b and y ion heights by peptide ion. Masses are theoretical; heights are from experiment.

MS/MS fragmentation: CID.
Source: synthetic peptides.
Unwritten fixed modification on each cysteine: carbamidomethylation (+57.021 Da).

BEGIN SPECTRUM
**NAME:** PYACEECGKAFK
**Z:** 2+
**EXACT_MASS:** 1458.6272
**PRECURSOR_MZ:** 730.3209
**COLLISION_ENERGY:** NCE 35
261.123 | 34 b2+
294.181 | 19 y2+
332.160 | 32 b3+
355.686 | 1 y6++
365.218 | 34 y3+
420.208 | 2 y7++
492.191 | 19 b4+
493.313 | 11 y4+
550.335 | 21 y5+
564.744 | 24 y9++
583.734 | 9 b10++
600.263 | 100 y10++
621.234 | 19 b5+
657.268 | 15 b11++
681.794 | 78 y11++
710.365 | 47 y6+
750.276 | 24 b6+
839.408 | 48 y7+
910.307 | 21 b7+
967.328 | 7 b8+
968.451 | 48 y8+
1095.423 | 44 b9+
1128.481 | 63 y9+
1166.460 | 35 b10+
1199.518 | 96 y10+
1313.529 | 33 b11+
1362.582 | 12 y11+
END SPECTRUM

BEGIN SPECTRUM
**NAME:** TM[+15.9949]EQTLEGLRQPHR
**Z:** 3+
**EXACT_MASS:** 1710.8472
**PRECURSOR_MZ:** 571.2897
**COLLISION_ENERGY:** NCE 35
175.119 | 1 y1+
205.119 | 1 y3++
249.090 | 5 b2+
269.148 | 1 y4++
312.178 | 1 y2+
347.199 | 1 y5++
378.133 | 2 b3+
403.741 | 1 y6++
409.231 | 1 y3+
432.252 | 8 y7++
496.773 | 5 y8++
506.192 | 3 b4+
537.289 | 5 y4+
553.315 | 21 y9++
588.290 | 1 b10++
603.839 | 9 y10++
607.239 | 1 b5+
652.319 | 1 b11++
667.868 | 21 y11++
693.390 | 1 y5+
720.323 | 1 b6+
732.389 | 100 y12++
769.375 | 3 b13++
805.907 | 5 y13++
806.474 | 5 y6+
849.366 | 2 b7+
863.496 | 1 y7+
906.387 | 1 b8+
992.538 | 1 y8+
1019.471 | 1 b9+
1175.573 | 1 b10+
1303.631 | 1 b11+
END SPECTRUM

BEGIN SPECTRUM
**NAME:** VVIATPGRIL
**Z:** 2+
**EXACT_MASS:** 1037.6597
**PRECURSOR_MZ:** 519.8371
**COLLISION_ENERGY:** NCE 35
199.144 | 18 b2+
245.186 | 2 y2+
278.184 | 1 y5++
312.228 | 17 b3+
383.265 | 25 b4+
397.748 | 3 b8++
401.287 | 1 y3+
420.769 | 26 y8++
454.290 | 16 b9++
458.309 | 3 y4+
470.303 | 1 y9++
484.313 | 62 b5+
555.361 | 100 y5+
581.366 | 2 b6+
638.387 | 2 b7+
656.409 | 49 y6+
727.446 | 35 y7+
794.488 | 4 b8+
840.530 | 46 y8+
907.572 | 4 b9+
939.599 | 1 y9+
END SPECTRUM

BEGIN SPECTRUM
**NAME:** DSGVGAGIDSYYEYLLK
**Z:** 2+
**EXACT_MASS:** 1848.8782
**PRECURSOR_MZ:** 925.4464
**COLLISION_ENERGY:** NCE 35
260.088 | 1 b3+
260.197 | 1 y2+
359.156 | 8 b4+
373.281 | 5 y3+
416.178 | 4 b5+
487.215 | 17 b6+
536.344 | 11 y4+
544.236 | 6 b7+
597.290 | 1 y9++
653.832 | 1 y10++
657.320 | 23 b8+
665.387 | 9 y5+
682.343 | 1 y11++
717.861 | 2 y12++
746.372 | 25 y13++
772.347 | 10 b9+
828.450 | 18 y6+
859.379 | 6 b10+
991.513 | 9 y7+
1022.443 | 8 b11+
1078.546 | 27 y8+
1185.506 | 5 b12+
1193.573 | 100 y9+
1306.656 | 23 y10+
1314.548 | 7 b13+
1363.678 | 74 y11+
1434.715 | 20 y12+
1477.612 | 8 b14+
1491.737 | 69 y13+
1590.696 | 6 b15+
1590.805 | 6 y14+
1703.780 | 6 b16+
END SPECTRUM

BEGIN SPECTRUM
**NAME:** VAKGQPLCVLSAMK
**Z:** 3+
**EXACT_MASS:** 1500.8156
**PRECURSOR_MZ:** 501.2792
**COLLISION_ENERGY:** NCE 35
147.113 | 1 y1+
171.113 | 4 b2+
175.099 | 1 y3++
218.615 | 1 y4++
275.157 | 3 y5++
278.153 | 3 y2+
291.174 | 14 b6++
299.208 | 5 b3+
347.716 | 71 b7++
349.190 | 5 y3+
356.229 | 3 b4+
404.706 | 25 y7++
427.731 | 28 b8++
436.222 | 22 y4+
461.248 | 1 y8++
477.266 | 18 b9++
484.288 | 25 b5+
509.775 | 28 y9++
533.807 | 6 b10++
549.307 | 30 y5+
573.804 | 2 y10++
577.324 | 3 b11++
581.341 | 3 b6+
602.315 | 2 y11++
612.842 | 6 b12++
648.375 | 42 y6+
666.362 | 22 y12++
678.362 | 13 b13++
694.425 | 15 b7+
701.881 | 14 y13++
808.406 | 100 y7+
854.455 | 4 b8+
921.490 | 1 y8+
953.524 | 2 b9+
1018.542 | 1 y9+
1146.601 | 1 y10+
END SPECTRUM

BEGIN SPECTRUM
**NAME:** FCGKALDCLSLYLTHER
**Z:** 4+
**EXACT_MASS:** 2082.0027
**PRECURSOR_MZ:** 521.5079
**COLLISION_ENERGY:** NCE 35
175.119 | 2 y1+
181.428 | 1 y4+++
219.122 | 1 y5+++
221.114 | 2 y3++
247.115 | 1 b4++
271.638 | 2 y4++
273.477 | 1 y6+++
304.162 | 2 y2+
308.106 | 9 b2+
311.171 | 1 y7+++
328.180 | 2 y5++
339.176 | 1 b6++
340.182 | 1 y8+++
365.128 | 11 b3+
377.877 | 1 y9+++
396.689 | 4 b7++
409.711 | 7 y6++
431.220 | 4 y10+++
441.220 | 20 y3+
466.253 | 7 y7++
469.563 | 1 y11+++
476.704 | 5 b8++
493.223 | 6 b4+
507.257 | 4 y12+++
509.769 | 100 y8++
530.936 | 29 y13+++
533.246 | 2 b9++
542.268 | 16 y4+
564.260 | 2 b5+
566.311 | 11 y9++
573.635 | 2 y14+++
576.762 | 2 b10++
592.642 | 95 y15+++
633.305 | 4 b11++
636.971 | 3 b16+++
645.985 | 52 y16+++
646.327 | 52 y10++
655.352 | 10 y5+
677.344 | 4 b6+
703.840 | 7 y11++
714.836 | 4 b12++
760.382 | 4 y12++
771.378 | 1 b13++
792.371 | 2 b7+
795.901 | 13 y13++
818.416 | 5 y6+
888.459 | 1 y15++
890.431 | 1 b15++
931.500 | 1 y7+
952.402 | 2 b8+
968.474 | 1 y16++
1018.532 | 1 y8+
1065.486 | 1 b9+
1131.616 | 1 y9+
1152.518 | 1 b10+
1265.602 | 1 b11+
1428.665 | 1 b12+
END SPECTRUM

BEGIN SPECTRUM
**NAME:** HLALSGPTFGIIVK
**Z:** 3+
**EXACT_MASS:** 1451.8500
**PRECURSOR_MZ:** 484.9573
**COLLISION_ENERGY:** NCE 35
147.113 | 8 y1+
218.139 | 1 b4++
236.678 | 1 y4++
246.181 | 14 y2+
251.150 | 26 b2+
261.655 | 2 b5++
265.189 | 1 y5++
290.166 | 2 b6++
322.187 | 7 b3+
338.692 | 21 b7++
338.723 | 21 y6++
359.265 | 21 y3+
389.216 | 44 b8++
389.247 | 44 y7++
435.271 | 26 b4+
437.773 | 44 y8++
462.751 | 25 b9++
466.284 | 17 y9++
472.349 | 8 y4+
491.261 | 1 b10++
509.800 | 3 y10++
522.303 | 37 b5+
529.371 | 100 y5+
547.803 | 18 b11++
566.342 | 1 y11++
579.325 | 80 b6+
601.861 | 1 y12++
604.345 | 29 b12++
653.880 | 41 b13++
658.403 | 1 y13++
676.378 | 38 b7+
676.439 | 38 y6+
777.425 | 18 b8+
777.487 | 18 y7+
874.540 | 4 y8+
924.494 | 1 b9+
931.561 | 1 y9+
981.515 | 1 b10+
1094.599 | 1 b11+
END SPECTRUM

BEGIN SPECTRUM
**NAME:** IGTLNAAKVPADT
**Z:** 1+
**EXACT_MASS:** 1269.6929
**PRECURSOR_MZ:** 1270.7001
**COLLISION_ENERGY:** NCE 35
385.245 | 1 b4+
403.182 | 1 y4+
499.287 | 1 b5+
502.251 | 1 y5+
570.325 | 1 b6+
630.346 | 2 y6+
641.362 | 4 b7+
701.383 | 2 y7+
769.457 | 13 b8+
772.420 | 1 y8+
868.525 | 100 b9+
886.463 | 1 y9+
965.578 | 1 b10+
999.547 | 1 y10+
1036.615 | 4 b11+
1100.595 | 1 y11+
1151.642 | 31 b12+
1157.616 | 1 y12+
END SPECTRUM